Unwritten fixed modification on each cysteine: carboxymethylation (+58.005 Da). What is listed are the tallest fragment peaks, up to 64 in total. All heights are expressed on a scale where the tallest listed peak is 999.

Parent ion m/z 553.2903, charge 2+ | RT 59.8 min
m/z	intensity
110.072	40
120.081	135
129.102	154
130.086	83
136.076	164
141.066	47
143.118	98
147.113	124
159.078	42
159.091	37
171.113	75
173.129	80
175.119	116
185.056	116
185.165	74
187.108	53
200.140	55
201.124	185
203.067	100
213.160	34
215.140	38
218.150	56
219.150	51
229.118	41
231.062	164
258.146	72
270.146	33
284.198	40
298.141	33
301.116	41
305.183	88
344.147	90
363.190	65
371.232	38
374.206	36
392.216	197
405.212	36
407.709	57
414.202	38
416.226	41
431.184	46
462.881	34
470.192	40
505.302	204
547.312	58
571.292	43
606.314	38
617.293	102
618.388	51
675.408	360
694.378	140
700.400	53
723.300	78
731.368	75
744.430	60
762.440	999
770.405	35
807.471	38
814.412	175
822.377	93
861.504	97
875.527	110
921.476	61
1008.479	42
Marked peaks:
147.113: y1 +K
218.150: y2 +A
305.183: y3 +S
392.216: y4 +S
505.302: y5 +I
618.388: y6 +I
675.408: y7 +G
762.440: y8 +S
875.527: y9 +I
231.062: b2 +DD
344.147: b3 +I
431.184: b4 +S
129.102: y1-H2O
130.086: y1-NH3
200.140: y2-H2O
201.124: y2-NH3
374.206: y4-H2O
744.430: y8-H2O
470.192: b5-H2O
203.067: a2
141.066: int SA-H2O
143.118: int GI-CO
159.078: int SA
171.113: int GI
229.118: int DI
258.146: int ISG
284.198: int GII
371.232: int ISGI
Ranked matches:
1. DDISGIISSAK (prob. 99%)
Elemental formula: C46H80N12O19; Residues whose order the peaks leave open: none

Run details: Sample: Sus scrofa. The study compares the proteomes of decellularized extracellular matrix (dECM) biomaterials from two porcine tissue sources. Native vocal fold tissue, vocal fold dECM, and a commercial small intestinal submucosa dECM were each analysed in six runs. Experimental condition: material: vocal fold; treatment: decellularized. Protease for the digest: trypsin. Note that the instrument was Orbitrap Fusion.